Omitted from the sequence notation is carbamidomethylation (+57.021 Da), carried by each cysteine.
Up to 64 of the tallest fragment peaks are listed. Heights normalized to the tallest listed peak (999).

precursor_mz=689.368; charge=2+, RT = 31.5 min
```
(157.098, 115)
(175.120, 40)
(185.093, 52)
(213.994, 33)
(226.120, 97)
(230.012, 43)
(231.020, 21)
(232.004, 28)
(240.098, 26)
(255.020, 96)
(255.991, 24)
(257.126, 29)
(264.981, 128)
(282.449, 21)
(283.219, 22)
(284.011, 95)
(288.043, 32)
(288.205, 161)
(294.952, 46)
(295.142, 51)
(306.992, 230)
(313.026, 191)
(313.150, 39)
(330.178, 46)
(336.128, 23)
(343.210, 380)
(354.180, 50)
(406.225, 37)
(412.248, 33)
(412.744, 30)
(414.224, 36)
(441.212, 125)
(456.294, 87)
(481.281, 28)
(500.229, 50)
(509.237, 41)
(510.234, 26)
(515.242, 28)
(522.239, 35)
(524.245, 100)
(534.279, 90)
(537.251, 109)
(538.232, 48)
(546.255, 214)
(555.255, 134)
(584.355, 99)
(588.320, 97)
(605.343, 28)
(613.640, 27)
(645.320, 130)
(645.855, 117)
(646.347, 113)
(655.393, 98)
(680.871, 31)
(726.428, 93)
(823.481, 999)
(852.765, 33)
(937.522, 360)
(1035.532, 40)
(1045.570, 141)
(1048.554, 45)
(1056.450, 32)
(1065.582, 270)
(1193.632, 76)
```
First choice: SPQQNPAAQIPAR
Match probability: 99%
Modified residues: none | Elemental formula: C58H96N20O19 | Intensity explained: 58% | Protein: Unconventional myosin-VI (MYO6, Q9UM54) | Organism: Homo sapiens
Annotated peaks: {"a2": 157.098, "y1": 175.120, "b2": 185.093, "internal PQ": 226.120, "internal QQ": 257.126, "b3-H2O": 295.142, "b3": 313.150, "y3": 343.210, "internal PQQ": 354.180, "y8++": 412.248, "b4": 441.212, "y4": 456.294, "internal PAAQI": 481.281, "b5-H2O": 537.251, "b5-NH3": 538.232, "b5": 555.255, "y5": 584.355, "y12++": 645.855, "y6": 655.393, "y7": 726.428, "y8": 823.481, "y9": 937.522, "b10": 1035.532, "y10-NH3": 1048.554, "y10": 1065.582, "y11": 1193.632}

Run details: The biological material was derived from Homo sapiens. Fragmentation technique: HCD.